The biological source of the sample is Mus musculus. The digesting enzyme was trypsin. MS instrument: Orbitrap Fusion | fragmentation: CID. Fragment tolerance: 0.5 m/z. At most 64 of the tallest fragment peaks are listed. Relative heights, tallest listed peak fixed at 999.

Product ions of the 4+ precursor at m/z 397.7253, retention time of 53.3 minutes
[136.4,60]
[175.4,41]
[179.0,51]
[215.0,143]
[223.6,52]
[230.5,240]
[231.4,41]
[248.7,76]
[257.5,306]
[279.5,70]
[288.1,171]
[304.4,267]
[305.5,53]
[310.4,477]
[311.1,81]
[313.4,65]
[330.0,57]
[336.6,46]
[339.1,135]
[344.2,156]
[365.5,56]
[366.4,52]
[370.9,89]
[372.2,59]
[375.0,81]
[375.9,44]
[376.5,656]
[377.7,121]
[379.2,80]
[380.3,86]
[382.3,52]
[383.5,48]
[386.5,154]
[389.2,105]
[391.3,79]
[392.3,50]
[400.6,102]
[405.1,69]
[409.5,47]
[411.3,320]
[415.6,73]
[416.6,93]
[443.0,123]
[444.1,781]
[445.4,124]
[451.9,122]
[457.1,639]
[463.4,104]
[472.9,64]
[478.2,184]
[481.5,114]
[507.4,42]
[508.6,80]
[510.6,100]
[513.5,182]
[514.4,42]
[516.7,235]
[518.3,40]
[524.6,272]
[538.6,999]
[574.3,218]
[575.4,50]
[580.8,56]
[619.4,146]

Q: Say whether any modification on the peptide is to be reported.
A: Yes, a TMT 6/10/11-plex tag on K10.

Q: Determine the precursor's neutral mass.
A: Subtract 1.00728 from the m/z and multiply the result by 4: 1586.872 Da.

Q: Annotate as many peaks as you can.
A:
- 376.5: y1 +K(+229.16)
- 513.5: y2 +H
- 257.5: y2++
- 451.9: y5++ +LIY
- 516.7: y6++ +E
- 580.8: y7++ +E
- 478.2: y9+++ +RD
- 457.1: b7++
- 538.6: b8++ +Y
- 411.3: b3-NH3
- 377.7: y1 iso1
- 514.4: y2 iso1

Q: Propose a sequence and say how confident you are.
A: RRDEELIYHK(+229.16) (99%)

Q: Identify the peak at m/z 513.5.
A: You are looking at y2 at m/z 513.5, which corresponds to the last 2 residues (HK), charge 1+.

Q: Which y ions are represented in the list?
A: y1, y2, y5, y6, y7 and y9.

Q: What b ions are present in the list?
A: b7 and b8.